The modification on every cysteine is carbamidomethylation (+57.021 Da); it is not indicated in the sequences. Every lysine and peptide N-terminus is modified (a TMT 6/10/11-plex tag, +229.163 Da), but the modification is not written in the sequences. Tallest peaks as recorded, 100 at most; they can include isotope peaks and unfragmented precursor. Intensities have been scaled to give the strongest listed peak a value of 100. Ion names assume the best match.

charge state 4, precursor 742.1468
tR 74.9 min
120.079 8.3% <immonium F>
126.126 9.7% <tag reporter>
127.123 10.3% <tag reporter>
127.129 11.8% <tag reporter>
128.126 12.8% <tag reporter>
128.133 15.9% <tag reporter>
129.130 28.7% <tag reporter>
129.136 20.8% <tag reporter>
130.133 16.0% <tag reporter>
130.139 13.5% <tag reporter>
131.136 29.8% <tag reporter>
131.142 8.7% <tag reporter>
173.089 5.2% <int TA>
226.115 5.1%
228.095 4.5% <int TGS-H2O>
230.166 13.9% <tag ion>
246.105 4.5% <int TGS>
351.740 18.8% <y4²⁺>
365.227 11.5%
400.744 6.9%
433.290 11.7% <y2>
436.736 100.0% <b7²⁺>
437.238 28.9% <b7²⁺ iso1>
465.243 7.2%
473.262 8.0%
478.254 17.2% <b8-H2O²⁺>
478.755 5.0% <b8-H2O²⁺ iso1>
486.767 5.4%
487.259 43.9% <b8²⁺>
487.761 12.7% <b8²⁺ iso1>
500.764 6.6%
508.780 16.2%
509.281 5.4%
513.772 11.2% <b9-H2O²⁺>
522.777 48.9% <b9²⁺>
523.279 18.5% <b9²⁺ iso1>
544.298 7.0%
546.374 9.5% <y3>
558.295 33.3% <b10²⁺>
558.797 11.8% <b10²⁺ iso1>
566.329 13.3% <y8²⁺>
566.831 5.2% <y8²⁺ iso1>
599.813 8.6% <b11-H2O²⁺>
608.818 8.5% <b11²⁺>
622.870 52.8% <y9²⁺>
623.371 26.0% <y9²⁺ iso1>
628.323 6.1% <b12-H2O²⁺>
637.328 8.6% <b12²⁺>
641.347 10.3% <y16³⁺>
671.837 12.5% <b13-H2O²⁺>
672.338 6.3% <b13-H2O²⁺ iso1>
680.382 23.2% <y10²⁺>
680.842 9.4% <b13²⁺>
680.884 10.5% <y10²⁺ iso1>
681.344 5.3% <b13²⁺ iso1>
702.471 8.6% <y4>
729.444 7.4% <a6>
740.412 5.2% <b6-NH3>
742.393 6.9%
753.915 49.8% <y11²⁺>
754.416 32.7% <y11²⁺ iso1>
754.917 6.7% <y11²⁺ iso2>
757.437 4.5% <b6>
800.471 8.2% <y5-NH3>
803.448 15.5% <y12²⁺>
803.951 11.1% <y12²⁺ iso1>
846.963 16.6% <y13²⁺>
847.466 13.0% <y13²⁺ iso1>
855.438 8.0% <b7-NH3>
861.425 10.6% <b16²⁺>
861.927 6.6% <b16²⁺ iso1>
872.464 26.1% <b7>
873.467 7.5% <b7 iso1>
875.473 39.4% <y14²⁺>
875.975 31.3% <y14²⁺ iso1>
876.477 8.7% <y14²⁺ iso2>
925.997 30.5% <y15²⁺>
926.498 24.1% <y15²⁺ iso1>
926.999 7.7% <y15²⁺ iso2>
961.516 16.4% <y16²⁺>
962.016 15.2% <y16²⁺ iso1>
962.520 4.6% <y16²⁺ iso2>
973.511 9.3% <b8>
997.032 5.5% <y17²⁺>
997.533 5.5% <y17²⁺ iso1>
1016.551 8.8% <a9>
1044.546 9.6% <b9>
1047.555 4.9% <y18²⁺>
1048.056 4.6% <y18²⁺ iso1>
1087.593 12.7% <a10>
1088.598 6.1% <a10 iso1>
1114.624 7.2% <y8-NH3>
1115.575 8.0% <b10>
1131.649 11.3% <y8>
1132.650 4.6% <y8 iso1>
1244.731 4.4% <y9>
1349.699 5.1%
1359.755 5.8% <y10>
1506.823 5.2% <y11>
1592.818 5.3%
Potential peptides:
* RGTGGVDTAATGSVFDISNLDRLGK	0.99
PTMs: only the fixed ones
Calculated monoisotopic mass: 2964.6034 Da
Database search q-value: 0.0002
From protein: Creatine kinase U-type, mitochondrial (Ckmt1, P30275)
Protein positions: 354-378
Organism: Mus musculus
Measured neutral mass: 2964.558 Da
Stretches of unproven order: R1-V6, S18-D21, G24-K25

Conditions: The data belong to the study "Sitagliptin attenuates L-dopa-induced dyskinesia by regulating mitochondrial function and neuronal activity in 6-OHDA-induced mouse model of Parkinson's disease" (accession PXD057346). Source organism: Mus musculus. The sample: run type: fraction series; material: striatum; mixed conditions: vehicle + L-dopa and sitagliptin + L-dopa; fraction: fraction 11. The sample was digested using trypsin. Instrument: Orbitrap Exploris 240, HCD.